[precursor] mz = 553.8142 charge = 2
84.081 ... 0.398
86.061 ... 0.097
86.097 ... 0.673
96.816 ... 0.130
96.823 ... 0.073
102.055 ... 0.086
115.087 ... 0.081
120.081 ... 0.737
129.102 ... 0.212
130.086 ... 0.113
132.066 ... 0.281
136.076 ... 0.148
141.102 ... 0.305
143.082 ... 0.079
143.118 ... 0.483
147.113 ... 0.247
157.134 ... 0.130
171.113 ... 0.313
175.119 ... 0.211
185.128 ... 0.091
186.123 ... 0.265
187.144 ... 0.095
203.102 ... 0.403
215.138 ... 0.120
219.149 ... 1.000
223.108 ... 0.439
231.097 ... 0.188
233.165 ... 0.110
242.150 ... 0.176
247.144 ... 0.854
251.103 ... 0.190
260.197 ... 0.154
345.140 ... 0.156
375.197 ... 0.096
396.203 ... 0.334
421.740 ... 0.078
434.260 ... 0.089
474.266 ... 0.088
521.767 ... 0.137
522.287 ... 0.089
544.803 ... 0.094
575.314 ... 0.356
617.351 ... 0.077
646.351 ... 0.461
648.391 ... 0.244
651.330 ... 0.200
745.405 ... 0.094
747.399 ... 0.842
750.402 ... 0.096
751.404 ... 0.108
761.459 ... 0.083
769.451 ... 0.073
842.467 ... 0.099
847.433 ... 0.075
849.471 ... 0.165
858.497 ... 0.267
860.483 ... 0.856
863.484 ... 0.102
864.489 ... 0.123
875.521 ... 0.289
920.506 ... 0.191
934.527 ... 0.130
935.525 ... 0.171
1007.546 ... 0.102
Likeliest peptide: VFLTATVAER (confidence 99%)
Mods: none; Mass error: +0.6 ppm; Intensity explained: 50%; Cleavages seen: 8 of 9; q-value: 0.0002
Peak labels:
| m/z | ion |
|---|---|
| 86.097 | immonium L/I |
| 102.055 | immonium E |
| 120.081 | immonium F |
| 143.118 | internal VA-CO |
| 171.113 | internal VA |
| 175.119 | y1 |
| 187.144 | internal LT-CO |
| 215.138 | internal LT |
| 219.149 | a2 |
| 247.144 | b2 |
| 375.197 | y3 |
| 421.740 | y8-H2O++ |
| 474.266 | y4 |
| 544.803 | precursor-H2O++ |
| 575.314 | y5 |
| 646.351 | y6 |
| 747.399 | y7 |
| 842.467 | y8-H2O |
| 860.483 | y8 |
| 1007.546 | y9 |

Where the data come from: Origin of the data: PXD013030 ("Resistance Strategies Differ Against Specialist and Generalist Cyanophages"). Recorded for this sample: organism: Synechococcus; treatment: uninfected. The digestion used trypsin. Run on Q Exactive, fragmented with HCD.